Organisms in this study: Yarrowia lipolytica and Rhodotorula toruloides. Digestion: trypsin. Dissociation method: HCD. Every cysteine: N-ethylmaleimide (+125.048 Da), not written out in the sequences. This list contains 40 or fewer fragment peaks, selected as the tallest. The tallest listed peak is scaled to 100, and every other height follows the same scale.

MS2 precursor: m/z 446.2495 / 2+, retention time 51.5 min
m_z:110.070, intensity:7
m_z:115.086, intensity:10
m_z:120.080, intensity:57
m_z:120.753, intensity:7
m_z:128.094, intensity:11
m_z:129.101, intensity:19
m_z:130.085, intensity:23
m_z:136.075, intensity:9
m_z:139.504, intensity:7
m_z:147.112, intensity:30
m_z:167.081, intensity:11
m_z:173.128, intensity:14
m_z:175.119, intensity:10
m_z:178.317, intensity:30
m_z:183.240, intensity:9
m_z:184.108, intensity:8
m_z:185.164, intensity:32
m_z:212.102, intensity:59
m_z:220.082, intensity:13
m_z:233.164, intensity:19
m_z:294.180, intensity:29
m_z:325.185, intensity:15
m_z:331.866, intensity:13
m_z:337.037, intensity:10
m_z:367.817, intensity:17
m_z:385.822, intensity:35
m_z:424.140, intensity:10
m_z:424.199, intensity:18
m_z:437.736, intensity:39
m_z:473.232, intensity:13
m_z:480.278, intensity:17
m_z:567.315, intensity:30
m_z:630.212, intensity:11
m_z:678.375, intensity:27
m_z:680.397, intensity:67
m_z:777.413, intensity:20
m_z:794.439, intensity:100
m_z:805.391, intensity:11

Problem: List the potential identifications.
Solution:
* PNLSSVFK, probability 0.99

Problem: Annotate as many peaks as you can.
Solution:
  147.112 y1
  294.180 y2
  480.278 y4
  567.315 y5
  680.397 y6
  794.439 y7
  212.102 b2
  325.185 b3
  129.101 y1-H2O
  130.085 y1-NH3
  777.413 y7-NH3
  184.108 a2
  437.736 prec-NH3^2
  120.080 immonium F

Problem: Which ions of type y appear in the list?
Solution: y1, y2, y4, y5, y6 and y7.

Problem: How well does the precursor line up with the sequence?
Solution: A theoretical m/z of 446.2504 puts the error at -1.9 ppm.